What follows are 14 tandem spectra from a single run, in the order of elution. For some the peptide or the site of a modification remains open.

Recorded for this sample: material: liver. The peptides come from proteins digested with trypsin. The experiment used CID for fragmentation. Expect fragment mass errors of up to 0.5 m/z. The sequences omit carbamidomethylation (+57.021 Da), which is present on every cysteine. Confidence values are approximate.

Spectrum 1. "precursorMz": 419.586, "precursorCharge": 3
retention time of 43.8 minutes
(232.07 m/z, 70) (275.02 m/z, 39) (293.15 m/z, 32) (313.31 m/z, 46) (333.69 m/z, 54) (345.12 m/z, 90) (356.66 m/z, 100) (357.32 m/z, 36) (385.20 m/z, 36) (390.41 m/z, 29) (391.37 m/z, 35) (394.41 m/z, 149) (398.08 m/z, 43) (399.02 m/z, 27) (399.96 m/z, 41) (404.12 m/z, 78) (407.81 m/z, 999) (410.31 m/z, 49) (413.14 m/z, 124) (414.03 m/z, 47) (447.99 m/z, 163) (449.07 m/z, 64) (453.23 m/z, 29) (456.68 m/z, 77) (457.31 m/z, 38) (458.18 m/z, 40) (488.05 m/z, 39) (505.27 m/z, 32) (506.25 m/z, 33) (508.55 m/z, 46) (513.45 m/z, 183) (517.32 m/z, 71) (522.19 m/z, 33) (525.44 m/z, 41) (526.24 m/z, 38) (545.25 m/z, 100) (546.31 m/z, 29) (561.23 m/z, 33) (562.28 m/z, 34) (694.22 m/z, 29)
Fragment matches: y2+ at 232.07, y3+ at 345.12, y4+ at 458.18, y5+ at 545.25, b7++ at 356.66, b9++ at 456.68, b9-H2O++ at 447.99, b10++ or y10-H2O++ at 513.45, y5+ isotope at 546.31
Top hit: GRVVNVSSILGR (confident)

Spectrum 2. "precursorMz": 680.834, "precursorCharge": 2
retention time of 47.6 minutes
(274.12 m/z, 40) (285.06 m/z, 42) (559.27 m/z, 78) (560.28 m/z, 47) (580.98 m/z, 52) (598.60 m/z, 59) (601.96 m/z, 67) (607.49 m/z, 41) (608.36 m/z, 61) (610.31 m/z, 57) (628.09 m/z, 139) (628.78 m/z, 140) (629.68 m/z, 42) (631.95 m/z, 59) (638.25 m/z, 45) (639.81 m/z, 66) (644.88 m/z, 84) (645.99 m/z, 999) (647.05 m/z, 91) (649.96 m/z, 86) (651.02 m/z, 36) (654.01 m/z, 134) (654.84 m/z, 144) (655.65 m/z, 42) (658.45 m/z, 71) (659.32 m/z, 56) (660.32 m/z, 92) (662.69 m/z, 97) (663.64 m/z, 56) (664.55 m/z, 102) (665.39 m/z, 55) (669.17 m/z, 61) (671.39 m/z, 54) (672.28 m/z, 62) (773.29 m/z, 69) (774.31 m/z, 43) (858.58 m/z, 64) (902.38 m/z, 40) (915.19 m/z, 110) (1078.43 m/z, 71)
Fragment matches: y2+ at 274.12, y5+ at 559.27, y6+ at 658.45, y7+ at 773.29, y8+ at 902.38
Top hit: ELSEEDVDAVVR (probable)

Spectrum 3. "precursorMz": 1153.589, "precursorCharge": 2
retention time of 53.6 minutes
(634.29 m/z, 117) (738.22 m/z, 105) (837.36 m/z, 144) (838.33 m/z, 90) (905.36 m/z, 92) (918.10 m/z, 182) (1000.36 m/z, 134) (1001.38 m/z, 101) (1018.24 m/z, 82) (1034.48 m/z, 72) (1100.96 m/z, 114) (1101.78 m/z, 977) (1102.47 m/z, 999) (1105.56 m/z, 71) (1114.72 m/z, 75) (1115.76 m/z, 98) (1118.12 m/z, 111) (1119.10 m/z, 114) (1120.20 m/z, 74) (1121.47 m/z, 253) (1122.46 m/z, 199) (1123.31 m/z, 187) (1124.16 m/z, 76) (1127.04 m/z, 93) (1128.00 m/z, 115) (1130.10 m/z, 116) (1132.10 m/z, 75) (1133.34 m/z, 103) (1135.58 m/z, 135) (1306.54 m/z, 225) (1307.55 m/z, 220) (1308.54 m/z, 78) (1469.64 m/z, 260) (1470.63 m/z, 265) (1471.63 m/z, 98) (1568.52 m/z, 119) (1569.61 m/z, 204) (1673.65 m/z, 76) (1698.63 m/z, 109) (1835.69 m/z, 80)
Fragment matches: y6+ at 634.29, y9+ at 905.36, y10+ at 1034.48, y11+ at 1121.47, y13+ at 1306.54, y14+ at 1469.64, y17++ at 918.10, y19++ at 1018.24, b7+ at 738.22, b8+ at 837.36, b9+ at 1000.36, b8+ isotope at 838.33, b9+ isotope at 1001.38, y11+ isotope at 1122.46, y13+ isotope at 1307.55, y14+ isotope at 1470.63
Top hit: TGLSIHEVYGQSETGISSATLR (probable)

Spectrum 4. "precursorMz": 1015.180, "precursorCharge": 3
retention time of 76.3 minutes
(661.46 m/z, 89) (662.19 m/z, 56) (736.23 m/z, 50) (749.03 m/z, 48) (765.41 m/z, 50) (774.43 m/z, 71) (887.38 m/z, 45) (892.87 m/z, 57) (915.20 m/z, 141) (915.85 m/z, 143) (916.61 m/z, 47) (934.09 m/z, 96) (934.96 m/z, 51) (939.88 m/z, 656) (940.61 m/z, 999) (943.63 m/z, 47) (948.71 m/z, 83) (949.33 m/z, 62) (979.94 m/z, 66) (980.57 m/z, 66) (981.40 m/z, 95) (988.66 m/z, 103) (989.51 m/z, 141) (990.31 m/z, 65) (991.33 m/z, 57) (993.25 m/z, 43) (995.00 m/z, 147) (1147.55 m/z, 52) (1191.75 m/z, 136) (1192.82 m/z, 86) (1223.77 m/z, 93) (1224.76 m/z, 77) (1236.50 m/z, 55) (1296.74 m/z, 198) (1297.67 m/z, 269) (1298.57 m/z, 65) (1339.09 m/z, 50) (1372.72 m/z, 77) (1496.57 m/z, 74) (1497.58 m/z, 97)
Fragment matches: y9+ at 988.66, y11+ at 1236.50, y13++ at 749.03, y20++ at 1191.75, y22++ at 1296.74, y24+++ at 939.88, b6+ at 662.19, b13++ at 774.43, b13-H2O++ at 765.41
Top hit: (-17.03)-QDPKPLPYLCHSQPYTFDINLSVSLK (possible)

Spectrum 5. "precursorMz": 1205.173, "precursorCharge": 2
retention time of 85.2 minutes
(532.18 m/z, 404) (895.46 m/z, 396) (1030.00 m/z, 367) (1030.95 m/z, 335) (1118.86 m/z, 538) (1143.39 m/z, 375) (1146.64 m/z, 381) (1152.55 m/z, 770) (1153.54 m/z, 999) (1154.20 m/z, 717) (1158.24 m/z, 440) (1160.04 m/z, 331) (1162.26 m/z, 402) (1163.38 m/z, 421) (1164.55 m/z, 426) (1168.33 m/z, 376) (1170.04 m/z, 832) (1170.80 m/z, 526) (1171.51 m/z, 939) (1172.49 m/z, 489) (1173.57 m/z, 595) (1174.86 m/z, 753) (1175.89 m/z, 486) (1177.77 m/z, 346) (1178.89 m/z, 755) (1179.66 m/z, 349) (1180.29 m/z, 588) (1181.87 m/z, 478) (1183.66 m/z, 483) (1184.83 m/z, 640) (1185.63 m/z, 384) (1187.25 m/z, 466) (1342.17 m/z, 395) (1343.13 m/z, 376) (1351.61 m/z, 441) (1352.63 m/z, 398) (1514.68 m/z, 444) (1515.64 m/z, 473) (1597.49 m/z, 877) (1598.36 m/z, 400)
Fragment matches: y5+ at 532.18, y8+ at 895.46, y10+ at 1171.51, b12+ at 1351.61, b13+ at 1514.68, y10+ isotope at 1172.49, b12+ isotope at 1352.63, b13+ isotope at 1515.64
Top hit: AVQAVLRNLCLLYSLYGISQK (probable)

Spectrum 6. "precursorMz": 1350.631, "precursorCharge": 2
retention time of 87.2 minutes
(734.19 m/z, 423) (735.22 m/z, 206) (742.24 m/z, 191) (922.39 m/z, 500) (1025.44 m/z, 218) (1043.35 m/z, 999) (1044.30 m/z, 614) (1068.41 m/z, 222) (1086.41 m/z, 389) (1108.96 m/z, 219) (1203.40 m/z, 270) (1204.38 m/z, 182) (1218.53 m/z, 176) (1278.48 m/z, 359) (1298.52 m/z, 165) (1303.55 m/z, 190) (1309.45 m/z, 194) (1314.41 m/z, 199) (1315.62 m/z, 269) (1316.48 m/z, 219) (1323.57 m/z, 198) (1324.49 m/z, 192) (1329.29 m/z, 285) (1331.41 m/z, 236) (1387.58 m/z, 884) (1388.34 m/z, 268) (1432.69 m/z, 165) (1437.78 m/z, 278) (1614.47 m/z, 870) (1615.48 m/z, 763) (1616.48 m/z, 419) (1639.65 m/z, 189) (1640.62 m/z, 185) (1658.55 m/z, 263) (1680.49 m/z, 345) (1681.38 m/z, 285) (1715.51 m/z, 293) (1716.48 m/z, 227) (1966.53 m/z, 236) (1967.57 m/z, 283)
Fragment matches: y5+ at 734.19, y8+ at 1043.35, y9+ at 1203.40, y10+ at 1331.41, y12+ at 1614.47, y13+ at 1715.51, y14++ at 922.39, b6+ at 742.24, b9+ at 1086.41, y10-NH3+ at 1314.41, b9-H2O+ at 1068.41, b13-H2O+ at 1639.65, y5+ isotope at 735.22, y8+ isotope at 1044.30, y9+ isotope at 1204.38, y12+ isotope at 1615.48, y13+ isotope at 1716.48
Top hit: (-17.03)-QLLEQFDKTPWQCPPDSQWWK (probable)

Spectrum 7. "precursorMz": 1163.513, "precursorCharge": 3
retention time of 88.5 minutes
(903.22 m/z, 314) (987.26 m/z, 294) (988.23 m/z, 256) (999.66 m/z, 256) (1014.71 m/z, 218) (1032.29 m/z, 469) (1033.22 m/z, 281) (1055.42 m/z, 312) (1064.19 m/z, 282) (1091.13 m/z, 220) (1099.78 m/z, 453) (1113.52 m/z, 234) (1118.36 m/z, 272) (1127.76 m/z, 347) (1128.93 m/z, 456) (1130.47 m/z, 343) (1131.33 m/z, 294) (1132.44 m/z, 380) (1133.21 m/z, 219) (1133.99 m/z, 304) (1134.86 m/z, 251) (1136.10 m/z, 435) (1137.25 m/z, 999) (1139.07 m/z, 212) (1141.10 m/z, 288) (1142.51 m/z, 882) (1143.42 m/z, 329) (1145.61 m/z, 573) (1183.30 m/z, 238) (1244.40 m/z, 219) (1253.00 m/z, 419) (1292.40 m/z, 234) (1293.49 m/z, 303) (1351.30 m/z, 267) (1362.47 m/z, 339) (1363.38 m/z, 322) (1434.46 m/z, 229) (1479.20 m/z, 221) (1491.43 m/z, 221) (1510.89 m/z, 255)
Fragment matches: y7+ at 903.22, y8+ at 1032.29, y11+ at 1362.47, y12+ at 1491.43, y20++ at 1253.00, b10+ at 1183.30, b16++ at 999.66, b18++ at 1099.78, b21++ at 1293.49, y8+ isotope at 1033.22, y11+ isotope at 1363.38
Top hit: TIHNQEFDPTNLLQCWEACVENSSYYNR (probable)

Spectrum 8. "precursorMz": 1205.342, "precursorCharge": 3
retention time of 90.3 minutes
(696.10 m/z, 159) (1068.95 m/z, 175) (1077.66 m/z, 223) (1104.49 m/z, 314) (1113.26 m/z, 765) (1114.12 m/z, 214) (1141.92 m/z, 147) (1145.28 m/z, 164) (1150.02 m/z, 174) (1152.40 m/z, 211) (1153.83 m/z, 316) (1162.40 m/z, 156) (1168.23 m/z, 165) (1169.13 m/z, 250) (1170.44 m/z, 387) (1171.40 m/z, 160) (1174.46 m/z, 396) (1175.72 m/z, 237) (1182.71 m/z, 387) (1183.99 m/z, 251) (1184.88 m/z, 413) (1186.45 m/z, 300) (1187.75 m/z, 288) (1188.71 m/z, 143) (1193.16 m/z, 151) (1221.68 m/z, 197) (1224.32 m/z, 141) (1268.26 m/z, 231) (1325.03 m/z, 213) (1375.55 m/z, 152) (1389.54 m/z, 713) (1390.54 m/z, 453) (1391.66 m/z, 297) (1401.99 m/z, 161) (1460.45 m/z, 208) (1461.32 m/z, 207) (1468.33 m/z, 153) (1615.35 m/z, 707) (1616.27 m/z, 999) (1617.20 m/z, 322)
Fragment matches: y24++ at 1325.03, y30++ at 1615.35, b22++ at 1113.26, b21++ or y30+++ at 1077.66, y12+ or b27-H2O++ at 1389.54
Top hit: LTAVPLSALVDEPVHIQVTGLAPFQVVCLQASLK (possible)

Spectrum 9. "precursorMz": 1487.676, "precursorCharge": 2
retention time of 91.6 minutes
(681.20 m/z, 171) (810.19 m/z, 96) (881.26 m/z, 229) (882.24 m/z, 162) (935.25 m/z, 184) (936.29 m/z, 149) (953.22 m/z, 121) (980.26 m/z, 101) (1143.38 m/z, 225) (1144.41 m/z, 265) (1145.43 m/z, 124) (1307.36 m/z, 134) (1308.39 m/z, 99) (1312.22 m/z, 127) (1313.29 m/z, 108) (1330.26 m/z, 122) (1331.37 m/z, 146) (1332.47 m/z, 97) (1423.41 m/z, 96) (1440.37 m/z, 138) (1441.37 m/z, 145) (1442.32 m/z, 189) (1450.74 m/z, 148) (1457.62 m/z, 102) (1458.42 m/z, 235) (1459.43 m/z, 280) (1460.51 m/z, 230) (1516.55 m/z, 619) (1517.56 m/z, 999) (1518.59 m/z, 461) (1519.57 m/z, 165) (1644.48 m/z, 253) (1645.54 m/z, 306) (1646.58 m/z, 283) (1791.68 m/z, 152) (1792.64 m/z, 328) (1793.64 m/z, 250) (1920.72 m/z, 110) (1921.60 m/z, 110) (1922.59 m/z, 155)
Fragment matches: y6+ at 681.20, y7+ at 810.19, y8+ at 881.26, y9+ at 980.26, y10+ at 1143.38, y13+ at 1516.55, y15+ at 1791.68, y16+ at 1920.72, b8+ at 953.22, b11+ at 1330.26, b12+ at 1458.42, b8-H2O+ at 935.25, b12-H2O+ at 1440.37, b12-NH3+ at 1441.37, y8+ isotope at 882.24, y16+ isotope at 1921.60
Top hit: TACQEYTVTEFQPLYYVAESFNDAK (probable)

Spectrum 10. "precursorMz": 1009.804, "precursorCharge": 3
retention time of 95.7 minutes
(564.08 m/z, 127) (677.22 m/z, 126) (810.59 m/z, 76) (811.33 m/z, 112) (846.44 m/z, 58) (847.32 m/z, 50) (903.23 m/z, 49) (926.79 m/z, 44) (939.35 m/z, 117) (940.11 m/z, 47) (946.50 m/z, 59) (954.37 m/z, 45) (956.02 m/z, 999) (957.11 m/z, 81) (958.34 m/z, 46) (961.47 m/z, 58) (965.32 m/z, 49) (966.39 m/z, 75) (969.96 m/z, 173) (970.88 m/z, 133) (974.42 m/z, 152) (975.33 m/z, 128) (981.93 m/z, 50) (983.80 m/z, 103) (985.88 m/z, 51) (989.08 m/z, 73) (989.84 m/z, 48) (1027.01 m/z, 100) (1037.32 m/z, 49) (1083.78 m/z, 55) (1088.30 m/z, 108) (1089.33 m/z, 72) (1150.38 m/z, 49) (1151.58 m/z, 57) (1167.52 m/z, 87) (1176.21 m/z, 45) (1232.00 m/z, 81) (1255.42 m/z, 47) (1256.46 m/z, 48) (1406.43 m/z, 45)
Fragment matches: y4+ at 564.08, y5+ at 677.22, y8+ at 1037.32, y9+ at 1150.38, y13++ at 811.33, y14++ at 846.44, y16++ at 969.96, y21++ at 1255.42, b10+ at 1088.30, b13+ at 1406.43, b17++ at 939.35, b22++ at 1232.00, b10+ isotope at 1089.33
Top hit: GSPCDPTFILSCAPCNVICSIIFQNR picked at isotope +1 (probable)

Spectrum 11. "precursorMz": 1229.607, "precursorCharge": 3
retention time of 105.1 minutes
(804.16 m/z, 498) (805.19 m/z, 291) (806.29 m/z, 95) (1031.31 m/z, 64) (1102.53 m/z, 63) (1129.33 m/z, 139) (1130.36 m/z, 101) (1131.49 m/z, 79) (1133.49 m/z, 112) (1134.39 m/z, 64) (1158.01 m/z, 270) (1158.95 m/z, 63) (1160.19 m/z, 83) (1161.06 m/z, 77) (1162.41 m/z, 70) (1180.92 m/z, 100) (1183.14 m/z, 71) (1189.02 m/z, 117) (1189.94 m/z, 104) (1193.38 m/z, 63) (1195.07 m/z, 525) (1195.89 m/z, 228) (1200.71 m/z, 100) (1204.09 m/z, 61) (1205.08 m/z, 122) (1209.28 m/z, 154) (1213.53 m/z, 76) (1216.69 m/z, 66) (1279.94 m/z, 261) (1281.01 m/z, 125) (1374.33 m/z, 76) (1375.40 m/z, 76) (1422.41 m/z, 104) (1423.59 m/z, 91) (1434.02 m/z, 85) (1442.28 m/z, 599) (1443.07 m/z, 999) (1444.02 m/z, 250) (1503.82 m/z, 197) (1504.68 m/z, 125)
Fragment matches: y6+ at 804.16, y8+ at 1031.31, y9+ at 1160.19, y11+ at 1422.41, y20++ at 1158.01, y22++ at 1279.94, b10+ at 1129.33, b21++ at 1133.49, b26++ at 1442.28, y6+ isotope at 805.19, b10+ isotope at 1130.36, y9+ isotope at 1161.06, y11+ isotope at 1423.59
Top hit: WTACYPPGPVPFPGLGNLLQVDFENIPYSFYK (possible)

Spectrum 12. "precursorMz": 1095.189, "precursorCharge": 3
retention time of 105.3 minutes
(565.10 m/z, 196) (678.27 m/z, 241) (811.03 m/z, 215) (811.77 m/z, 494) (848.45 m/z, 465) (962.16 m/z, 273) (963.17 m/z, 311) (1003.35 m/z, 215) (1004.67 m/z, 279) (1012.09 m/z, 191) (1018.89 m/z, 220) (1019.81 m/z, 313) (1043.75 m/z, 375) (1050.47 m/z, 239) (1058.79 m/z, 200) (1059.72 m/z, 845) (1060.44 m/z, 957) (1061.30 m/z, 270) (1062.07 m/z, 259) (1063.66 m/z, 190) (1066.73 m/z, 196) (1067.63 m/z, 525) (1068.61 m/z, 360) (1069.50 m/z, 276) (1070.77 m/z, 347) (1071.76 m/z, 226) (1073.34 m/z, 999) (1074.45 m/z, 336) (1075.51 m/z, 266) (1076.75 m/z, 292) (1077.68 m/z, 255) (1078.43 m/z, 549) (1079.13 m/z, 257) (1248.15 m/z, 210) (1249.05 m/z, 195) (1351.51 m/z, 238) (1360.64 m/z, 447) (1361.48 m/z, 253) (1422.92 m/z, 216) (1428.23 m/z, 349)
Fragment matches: y4+ at 565.10, y5+ at 678.27, y17++ at 1018.89, y21++ at 1248.15, b12+ at 1360.64, y18-H2O++ or b19++ at 1066.73, b12+ isotope at 1361.48
Top hit: TEAQPFDPTFILACAPCNVICSILFNER (probable)

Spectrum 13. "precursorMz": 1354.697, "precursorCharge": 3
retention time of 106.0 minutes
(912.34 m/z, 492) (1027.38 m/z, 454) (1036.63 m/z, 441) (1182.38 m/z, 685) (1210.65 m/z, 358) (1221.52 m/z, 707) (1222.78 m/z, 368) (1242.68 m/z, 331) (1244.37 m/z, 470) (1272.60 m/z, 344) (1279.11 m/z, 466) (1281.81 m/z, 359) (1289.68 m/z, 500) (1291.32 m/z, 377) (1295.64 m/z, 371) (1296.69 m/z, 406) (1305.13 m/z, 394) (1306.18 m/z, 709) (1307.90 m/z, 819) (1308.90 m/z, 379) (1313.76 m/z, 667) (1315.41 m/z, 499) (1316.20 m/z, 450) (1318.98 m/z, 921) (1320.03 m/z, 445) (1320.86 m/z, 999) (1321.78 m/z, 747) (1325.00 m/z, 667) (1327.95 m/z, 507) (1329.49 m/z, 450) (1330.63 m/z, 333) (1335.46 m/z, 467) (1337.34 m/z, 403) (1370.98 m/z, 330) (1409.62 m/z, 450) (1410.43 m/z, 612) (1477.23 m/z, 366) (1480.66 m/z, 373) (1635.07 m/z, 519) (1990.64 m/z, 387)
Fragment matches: y8+ at 912.34, y9+ at 1027.38, y11+ at 1244.37, y19++ at 1036.63, y23++ at 1272.60, b25++ at 1222.78, b28++ at 1409.62
Top hit: LGPNSGQQPGEPLADGLVFLPATLAFNLGCDPLEVGELR (possible)

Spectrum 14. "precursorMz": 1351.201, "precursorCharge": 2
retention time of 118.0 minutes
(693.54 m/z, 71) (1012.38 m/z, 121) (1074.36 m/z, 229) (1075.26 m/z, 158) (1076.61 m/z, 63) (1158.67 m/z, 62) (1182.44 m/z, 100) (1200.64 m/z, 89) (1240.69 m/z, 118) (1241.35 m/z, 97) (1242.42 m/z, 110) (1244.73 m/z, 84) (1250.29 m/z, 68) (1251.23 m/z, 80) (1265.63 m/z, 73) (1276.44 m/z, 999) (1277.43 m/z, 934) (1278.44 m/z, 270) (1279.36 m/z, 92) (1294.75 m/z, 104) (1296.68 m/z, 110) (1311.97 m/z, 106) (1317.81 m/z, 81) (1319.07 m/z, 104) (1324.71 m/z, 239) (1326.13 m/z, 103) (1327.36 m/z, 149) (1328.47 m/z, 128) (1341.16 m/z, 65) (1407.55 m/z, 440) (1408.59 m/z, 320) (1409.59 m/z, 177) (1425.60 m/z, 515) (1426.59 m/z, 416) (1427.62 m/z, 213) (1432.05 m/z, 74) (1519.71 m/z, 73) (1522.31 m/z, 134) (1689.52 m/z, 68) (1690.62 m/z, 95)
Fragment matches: y11+ at 1276.44, y14+ at 1519.71, y16+ at 1689.52, b9+ at 1012.38, b11+ at 1182.44, b14+ at 1425.60, b17+ at 1690.62, b14-H2O+ at 1407.55, y11+ isotope at 1277.43, b14-H2O+ isotope at 1408.59, b14+ isotope at 1426.59
Top hit: DIDITPMLIGLGSVPPAFQLCFIPS (possible)